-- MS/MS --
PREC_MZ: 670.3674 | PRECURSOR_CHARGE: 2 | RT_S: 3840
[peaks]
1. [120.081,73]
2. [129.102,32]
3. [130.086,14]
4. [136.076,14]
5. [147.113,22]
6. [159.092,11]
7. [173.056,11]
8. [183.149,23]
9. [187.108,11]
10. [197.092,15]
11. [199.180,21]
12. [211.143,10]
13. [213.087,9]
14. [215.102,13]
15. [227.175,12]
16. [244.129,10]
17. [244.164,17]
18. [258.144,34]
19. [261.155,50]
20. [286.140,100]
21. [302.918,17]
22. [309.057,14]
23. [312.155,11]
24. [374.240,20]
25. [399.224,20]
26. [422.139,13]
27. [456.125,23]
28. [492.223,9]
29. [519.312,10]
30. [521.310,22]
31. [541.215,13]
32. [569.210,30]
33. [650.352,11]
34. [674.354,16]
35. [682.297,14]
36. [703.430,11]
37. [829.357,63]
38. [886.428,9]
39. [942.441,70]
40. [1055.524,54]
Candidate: (+26.02)-TSFFQALGITTK
Match confidence: 40%
Other possibilities: anything else 60%
Peak assignments:
immonium F 120.08
y_1-H2O 129.10
y_1-NH3 130.09
y_1 147.11
a_2 187.11
b_2-H2O 197.09
b_2 215.10
y_5 519.31
y_7 703.43

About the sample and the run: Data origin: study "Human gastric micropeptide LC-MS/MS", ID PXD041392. Organism(s): Homo sapiens. The study seeks to identify noncanonical micropeptides translated from small open reading frames, including those from noncoding RNAs, using a large predicted-ORF reference library and ultrafiltration-enriched tandem mass spectrometry. Samples include normal gastric tissue, gastric cancer tissue and gastric cancer cell lines; detected peptides were further studied by CRISPR screening for roles in cell proliferation. The sample: extract: 3-10 kDa ultrafiltration fraction. The peptides come from proteins digested with trypsin. Fragmentation: HCD; instrument: Orbitrap Fusion Lumos.